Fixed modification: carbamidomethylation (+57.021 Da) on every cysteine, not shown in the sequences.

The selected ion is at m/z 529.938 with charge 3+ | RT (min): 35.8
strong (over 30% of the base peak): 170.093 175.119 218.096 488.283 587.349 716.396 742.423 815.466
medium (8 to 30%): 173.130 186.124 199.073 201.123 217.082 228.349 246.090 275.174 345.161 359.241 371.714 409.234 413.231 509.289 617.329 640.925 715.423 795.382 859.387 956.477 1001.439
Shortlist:
- GKSEVEENGAVEIAR 0.90
Modifications: none
Formula: C65H110N20O26
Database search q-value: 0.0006
From protein: cAMP-dependent protein kinase type II-beta regulatory subunit (Prkar2b, P31324)
Assignments: {"175.119": "y1", "186.124": "b2", "359.241": "y3", "488.283": "y4", "587.349": "y5"}

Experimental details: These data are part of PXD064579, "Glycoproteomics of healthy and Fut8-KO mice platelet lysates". Sample: Mus musculus. Platelet lysate proteins reduced, alkylated, trypsin digested, desalted on R3-C18 SPE, glycopeptides enriched by ZIC-HILIC-C8 SPE; nanoLC C18 75 min gradient, Orbitrap Exploris 480 positive mode DDA top10 HCD. Experimental condition: material: platelet lysate; extract: HILIC glycopeptide enrichment of tryptic peptides. Proteins were cut into peptides with trypsin. MS instrument: Orbitrap Exploris 480 | fragmentation: HCD.